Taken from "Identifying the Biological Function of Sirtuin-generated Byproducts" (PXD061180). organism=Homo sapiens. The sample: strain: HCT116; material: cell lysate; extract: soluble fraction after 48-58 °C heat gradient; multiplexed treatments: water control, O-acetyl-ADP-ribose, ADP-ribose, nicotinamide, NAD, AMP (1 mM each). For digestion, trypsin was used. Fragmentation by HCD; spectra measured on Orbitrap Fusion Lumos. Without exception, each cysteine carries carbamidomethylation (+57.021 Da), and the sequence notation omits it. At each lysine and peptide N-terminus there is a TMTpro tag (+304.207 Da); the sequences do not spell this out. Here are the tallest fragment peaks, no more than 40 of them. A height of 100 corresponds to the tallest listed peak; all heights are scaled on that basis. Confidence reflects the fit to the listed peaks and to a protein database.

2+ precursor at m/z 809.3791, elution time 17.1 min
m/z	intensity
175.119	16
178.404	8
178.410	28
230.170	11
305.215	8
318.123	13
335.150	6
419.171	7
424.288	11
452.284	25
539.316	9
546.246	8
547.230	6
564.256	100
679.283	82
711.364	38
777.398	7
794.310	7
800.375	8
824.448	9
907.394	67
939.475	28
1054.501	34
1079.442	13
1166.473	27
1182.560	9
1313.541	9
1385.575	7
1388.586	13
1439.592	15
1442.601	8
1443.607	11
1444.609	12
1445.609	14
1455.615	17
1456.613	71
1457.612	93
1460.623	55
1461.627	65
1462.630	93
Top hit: FSGDLDDQTCR
Estimated probability: 0.99
Modified residues: only the fixed ones
Precursor mass error: +0.7 ppm
Bond coverage: 9 of 10
Neutral mass: 1616.744 Da
Annotation:
175.119,y1
335.150,y2
564.256,y4
679.283,y5
794.310,y6
907.394,y7
1079.442,y9
1166.473,y10
452.284,b1
539.316,b2
711.364,b4
824.448,b5
939.475,b6
1054.501,b7
1182.560,b8
318.123,y2-NH3
419.171,y3-NH3
546.246,y4-H2O
547.230,y4-NH3
424.288,a1
800.375,p-H2O²⁺
305.215,intact tag